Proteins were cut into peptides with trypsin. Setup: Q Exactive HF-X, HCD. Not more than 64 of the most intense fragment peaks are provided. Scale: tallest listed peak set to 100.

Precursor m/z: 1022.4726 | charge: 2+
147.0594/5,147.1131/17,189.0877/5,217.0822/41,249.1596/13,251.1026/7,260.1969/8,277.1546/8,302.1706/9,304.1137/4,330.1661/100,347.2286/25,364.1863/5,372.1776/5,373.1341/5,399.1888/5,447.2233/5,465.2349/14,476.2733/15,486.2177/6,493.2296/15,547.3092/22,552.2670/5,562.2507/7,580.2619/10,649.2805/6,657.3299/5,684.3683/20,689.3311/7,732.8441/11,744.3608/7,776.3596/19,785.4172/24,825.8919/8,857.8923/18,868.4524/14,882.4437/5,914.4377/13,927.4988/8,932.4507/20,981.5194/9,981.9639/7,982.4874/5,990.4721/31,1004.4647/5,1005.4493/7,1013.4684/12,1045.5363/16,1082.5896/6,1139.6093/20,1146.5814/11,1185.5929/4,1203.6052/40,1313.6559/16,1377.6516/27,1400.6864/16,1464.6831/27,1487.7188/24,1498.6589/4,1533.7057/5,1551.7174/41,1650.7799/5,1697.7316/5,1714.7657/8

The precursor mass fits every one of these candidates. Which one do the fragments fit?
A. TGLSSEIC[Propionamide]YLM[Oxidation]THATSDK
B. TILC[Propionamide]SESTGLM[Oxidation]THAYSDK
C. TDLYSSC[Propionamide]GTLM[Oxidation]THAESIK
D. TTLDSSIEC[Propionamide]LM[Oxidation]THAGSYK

C. How many b and y ions match? 1 for A, 1 for B, 24 for C and 1 for D.

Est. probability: 90%
Assignments: 147.1131: y1+; 189.0877: a2+; 217.0822: b2+; 249.1596: int. LY-CO; 251.1026: int. YS; 260.1969: y2+; 277.1546: int. LY; 302.1706: a3+; 330.1661: b3+; 347.2286: y3+; 364.1863: int. LYS; 465.2349: a4+; 476.2733: y4+; 493.2296: b4+; 547.3092: y5+; 552.2670: a5+; 562.2507: b5-H2O+; 580.2619: b5+; 649.2805: b6-H2O+; 657.3299: y12-CH4SO++; 684.3683: y6+; 689.3311: y12++; 732.8441: y13++; 744.3608: y14-CH4SO++; 776.3596: y14++; 785.4172: y7+; 825.8919: y15-CH4SO++; 857.8923: y15++; 868.4524: y8-CH4SO+; 914.4377: y16++; 932.4507: y8+; 990.4721: parent-CH4SO++; 1013.4684: parent-H2O++; 1045.5363: y9+; 1082.5896: y10-CH4SO+; 1139.6093: y11-CH4SO+; 1146.5814: y10+; 1185.5929: y11-H2O+; 1203.6052: y11+; 1313.6559: y12-CH4SO+; 1377.6516: y12+; 1400.6864: y13-CH4SO+; 1464.6831: y13+; 1487.7188: y14-CH4SO+; 1533.7057: y14-H2O+; 1551.7174: y14+; 1650.7799: y15-CH4SO+; 1714.7657: y15+